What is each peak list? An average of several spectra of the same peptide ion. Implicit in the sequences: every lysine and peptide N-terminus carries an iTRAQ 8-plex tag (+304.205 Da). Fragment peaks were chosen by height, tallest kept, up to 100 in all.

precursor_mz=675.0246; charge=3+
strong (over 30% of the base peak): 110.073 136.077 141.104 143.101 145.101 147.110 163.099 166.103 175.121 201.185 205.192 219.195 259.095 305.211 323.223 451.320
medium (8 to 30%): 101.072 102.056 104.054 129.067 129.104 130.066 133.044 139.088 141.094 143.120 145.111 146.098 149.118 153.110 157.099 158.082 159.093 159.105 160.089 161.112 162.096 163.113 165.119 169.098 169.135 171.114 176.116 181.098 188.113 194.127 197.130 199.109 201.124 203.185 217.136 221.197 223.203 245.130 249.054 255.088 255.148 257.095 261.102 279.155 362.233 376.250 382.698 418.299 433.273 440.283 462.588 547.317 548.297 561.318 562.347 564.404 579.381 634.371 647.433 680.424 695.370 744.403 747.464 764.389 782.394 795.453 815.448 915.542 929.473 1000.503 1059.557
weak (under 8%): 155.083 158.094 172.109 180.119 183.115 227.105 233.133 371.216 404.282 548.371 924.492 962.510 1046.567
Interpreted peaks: {"451.320": "y(1)", "579.381": "y(2)", "680.424": "y(3)", "795.453": "y(4)", "924.492": "y(5)", "362.233": "b(1)", "433.273": "b(2)", "548.297": "b(3)", "695.370": "b(4)", "782.394": "b(5)", "929.473": "b(6)", "1000.503": "b(7)", "562.347": "y(2)-NH3", "764.389": "b(5)-H2O", "101.072": "immonium Q", "102.056": "immonium E", "305.211": "whole tag"}
Possible sequences: {"GAN[+0.9840]FSFAVEDTQK": "90%"}
PTMs: deamidation on N3
Formula: C76[13C]14H139N21[15N]2O29
Theoretical neutral mass: 2022.0519 Da
Protein match: Alanine--tRNA ligase (alaS, P00957)
Order taken from the database: none

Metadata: Sample from Escherichia coli. Dissociation method: HCD.